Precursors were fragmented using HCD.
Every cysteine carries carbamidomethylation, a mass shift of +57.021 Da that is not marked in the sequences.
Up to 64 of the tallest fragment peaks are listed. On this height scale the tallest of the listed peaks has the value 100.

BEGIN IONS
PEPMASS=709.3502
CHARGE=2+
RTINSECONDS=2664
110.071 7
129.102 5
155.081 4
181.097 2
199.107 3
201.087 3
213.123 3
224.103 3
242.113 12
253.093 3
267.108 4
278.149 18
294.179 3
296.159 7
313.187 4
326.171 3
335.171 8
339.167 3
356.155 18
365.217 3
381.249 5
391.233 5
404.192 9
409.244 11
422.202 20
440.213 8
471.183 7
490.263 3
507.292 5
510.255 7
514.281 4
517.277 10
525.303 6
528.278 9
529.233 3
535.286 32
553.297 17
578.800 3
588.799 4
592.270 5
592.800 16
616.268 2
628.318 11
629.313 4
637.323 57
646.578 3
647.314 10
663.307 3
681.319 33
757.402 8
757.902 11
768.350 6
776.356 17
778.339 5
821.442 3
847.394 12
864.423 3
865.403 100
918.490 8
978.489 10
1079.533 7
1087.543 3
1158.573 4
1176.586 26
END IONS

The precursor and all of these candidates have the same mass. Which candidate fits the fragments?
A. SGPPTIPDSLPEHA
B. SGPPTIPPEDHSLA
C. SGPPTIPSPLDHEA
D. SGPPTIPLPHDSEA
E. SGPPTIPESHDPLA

C

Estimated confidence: confident
Matched peaks: 110.071 is immonium H, 155.081 is internal GP, 181.097 is internal PT-H2O, 199.107 is internal PT, 201.087 is y2-H2O, 224.103 is b3-H2O, 242.113 is b3, 253.093 is internal DH, 267.108 is internal HE, 278.149 is internal PPT-H2O, 296.159 is internal PPT, 326.171 is internal PLD, 339.167 is b4, 356.155 is y3, 409.244 is internal PPTI, 422.202 is b5-H2O, 440.213 is b5, 471.183 is y4, 510.255 is internal PSPLD, 525.303 is a6, 535.286 is b6-H2O, 553.297 is b6, 588.799 is y11++, 592.270 is internal PLDHE, 628.318 is y12-H2O++, 637.323 is y12++, 647.314 is internal PSPLDH, 663.307 is y6-H2O, 681.319 is y6, 768.350 is y7, 847.394 is y8-H2O, 865.403 is y8, 978.489 is y9, 1079.533 is y10, 1158.573 is y11-H2O, 1176.586 is y11